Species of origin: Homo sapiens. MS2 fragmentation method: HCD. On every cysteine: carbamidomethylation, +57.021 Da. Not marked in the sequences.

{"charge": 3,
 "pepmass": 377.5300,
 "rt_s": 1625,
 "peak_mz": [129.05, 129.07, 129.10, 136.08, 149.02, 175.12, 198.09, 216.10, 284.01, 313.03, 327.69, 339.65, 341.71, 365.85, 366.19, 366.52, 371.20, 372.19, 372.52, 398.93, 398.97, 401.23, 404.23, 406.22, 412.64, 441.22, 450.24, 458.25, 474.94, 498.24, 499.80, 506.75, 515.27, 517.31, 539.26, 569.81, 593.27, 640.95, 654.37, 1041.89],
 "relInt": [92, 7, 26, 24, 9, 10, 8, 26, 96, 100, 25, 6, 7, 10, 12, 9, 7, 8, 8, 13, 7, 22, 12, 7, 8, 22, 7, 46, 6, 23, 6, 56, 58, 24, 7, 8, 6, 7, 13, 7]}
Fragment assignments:
- y1+, 175.12
- b2-H2O+, 198.09
- b2+, 216.10
- y5++, 327.69
- y6++, 401.23
- y3+, 404.23
- y7++, 458.25
- y8-NH3++, 506.75
- y8++, 515.27
- y4+, 517.31
- y5+, 654.37
Candidate: TNNFHIQTR (99%)
Modified residues: none | Molecular formula: C48H75N17O15 | Calculated monoisotopic mass: 1129.5629 Da | Mass error: +4.7 ppm | Explained intensity: 35% | Bond coverage: 7 of 8 | Order not shown by the fragments: Q7-T8